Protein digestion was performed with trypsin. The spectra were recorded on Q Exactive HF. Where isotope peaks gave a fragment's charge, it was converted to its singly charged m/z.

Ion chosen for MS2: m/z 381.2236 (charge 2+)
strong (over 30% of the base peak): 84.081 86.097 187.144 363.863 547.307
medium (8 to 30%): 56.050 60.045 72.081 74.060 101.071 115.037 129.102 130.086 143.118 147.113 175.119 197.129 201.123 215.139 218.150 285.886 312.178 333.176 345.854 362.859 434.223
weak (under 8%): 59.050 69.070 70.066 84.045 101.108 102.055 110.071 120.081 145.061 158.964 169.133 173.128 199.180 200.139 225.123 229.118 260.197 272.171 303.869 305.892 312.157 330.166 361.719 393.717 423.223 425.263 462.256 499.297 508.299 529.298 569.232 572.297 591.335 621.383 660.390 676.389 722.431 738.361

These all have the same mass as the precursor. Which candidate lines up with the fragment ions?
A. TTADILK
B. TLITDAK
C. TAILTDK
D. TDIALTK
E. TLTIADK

The answer is B, TLITDAK. Matched b and y fragment ions: 3 for A, 7 for B, 2 for C, 3 for D and 5 for E.

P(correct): 99%
Fragment ions: a2 (187.144); Imm-L/I (86.097); Imm-K-NH3 (84.081); y5 (547.307); y1-H2O (129.102); y2 (218.150); b2 (215.139); y1 (147.113); y4 (434.223); y2-NH3 (201.123); a1 (74.060); b2-H2O (197.129); y1-NH3 (130.086); y3 (333.176); ITD internal (330.166); ITD-H2O internal (312.157); y5-H2O (529.298); Imm-K (101.108); y6 (660.390); y2-H2O (200.139)